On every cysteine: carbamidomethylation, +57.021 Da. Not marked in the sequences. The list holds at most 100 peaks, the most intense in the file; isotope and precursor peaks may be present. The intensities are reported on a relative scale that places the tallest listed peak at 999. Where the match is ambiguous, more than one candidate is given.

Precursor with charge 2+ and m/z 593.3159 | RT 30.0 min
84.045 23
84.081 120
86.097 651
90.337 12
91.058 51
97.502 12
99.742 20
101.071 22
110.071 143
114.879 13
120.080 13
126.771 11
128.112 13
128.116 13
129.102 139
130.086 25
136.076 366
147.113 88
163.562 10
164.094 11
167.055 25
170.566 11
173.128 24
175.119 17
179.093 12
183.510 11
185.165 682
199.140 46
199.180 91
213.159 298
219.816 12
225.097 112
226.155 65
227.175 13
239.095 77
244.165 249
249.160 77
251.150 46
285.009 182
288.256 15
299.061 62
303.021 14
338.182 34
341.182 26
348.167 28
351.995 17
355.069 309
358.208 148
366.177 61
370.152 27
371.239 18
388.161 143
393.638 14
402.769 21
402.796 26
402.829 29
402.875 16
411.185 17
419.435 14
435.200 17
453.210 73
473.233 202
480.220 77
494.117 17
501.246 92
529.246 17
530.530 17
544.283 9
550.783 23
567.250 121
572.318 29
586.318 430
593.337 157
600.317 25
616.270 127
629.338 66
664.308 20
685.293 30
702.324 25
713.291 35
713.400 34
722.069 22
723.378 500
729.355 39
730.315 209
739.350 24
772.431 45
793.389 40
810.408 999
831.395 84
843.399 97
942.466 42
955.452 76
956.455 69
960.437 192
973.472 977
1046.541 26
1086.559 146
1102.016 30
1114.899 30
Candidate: VLYSHLDNPK [confident]
PTMs: none | Formula: C54H84N14O16 | Monoisotopic mass: 1184.6190 Da | Mass error: -1.5 ppm | Share of listed intensity explained: 70% | Backbone bonds with an ion: 9 of 9 | Observed mass: 1184.617 Da
Fragment ions:
810.408,y7
973.472,y8
185.165,a2
86.097,Imm-L/I
723.378,y6
586.318,y5
136.076,Imm-Y
213.159,b2
244.165,y2
473.233,y4
358.208,y3
1086.559,y9
110.071,Imm-H
388.161,YSH internal
129.102,y1-H2O
84.081,Imm-K-NH3
225.097,SH internal
501.246,LYSH internal
147.113,y1
480.220,HLDN internal
453.210,SHLD internal
226.155,y2-H2O
366.177,HLD internal
251.150,HL internal
942.466,b8
793.389,y7-NH3
338.182,SHL internal
713.400,b6
572.318,a5
370.152,YSH-H2O internal
341.182,y3-NH3
130.086,y1-NH3
600.317,b5

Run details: Species of origin: Schistosoma mansoni. Enzyme used for proteolysis: trypsin. Recorded on Q Exactive HF.